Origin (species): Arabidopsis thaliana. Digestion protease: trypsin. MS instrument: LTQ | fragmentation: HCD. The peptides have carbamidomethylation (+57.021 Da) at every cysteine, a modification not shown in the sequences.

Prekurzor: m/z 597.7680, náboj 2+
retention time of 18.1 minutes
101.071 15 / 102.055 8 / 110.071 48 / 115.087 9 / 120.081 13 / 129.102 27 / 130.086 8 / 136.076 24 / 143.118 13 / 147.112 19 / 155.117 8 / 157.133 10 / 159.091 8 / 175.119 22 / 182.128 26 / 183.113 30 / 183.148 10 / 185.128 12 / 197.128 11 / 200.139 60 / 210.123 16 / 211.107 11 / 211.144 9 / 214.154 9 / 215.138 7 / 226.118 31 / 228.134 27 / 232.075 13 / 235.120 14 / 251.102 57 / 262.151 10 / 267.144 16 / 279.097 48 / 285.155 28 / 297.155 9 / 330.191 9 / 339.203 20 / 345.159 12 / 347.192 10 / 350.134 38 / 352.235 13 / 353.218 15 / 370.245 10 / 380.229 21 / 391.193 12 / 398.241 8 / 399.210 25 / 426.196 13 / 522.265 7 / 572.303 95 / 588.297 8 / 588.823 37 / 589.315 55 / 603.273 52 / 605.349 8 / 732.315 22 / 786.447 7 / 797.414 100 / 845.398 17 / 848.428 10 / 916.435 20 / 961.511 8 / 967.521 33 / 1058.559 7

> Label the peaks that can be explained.
175.119  y(1) +R
262.151  y(2) +S
391.193  y(3) +E
603.273  y(5) +PD
732.315  y(6) +E
845.398  y(7) +L
916.435  y(8) +A
279.097  b(2) +DY
350.134  b(3) +A
251.102  a(2)
102.055  E immonium
136.076  Y immonium

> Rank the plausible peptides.
DYALEPDESR 0.99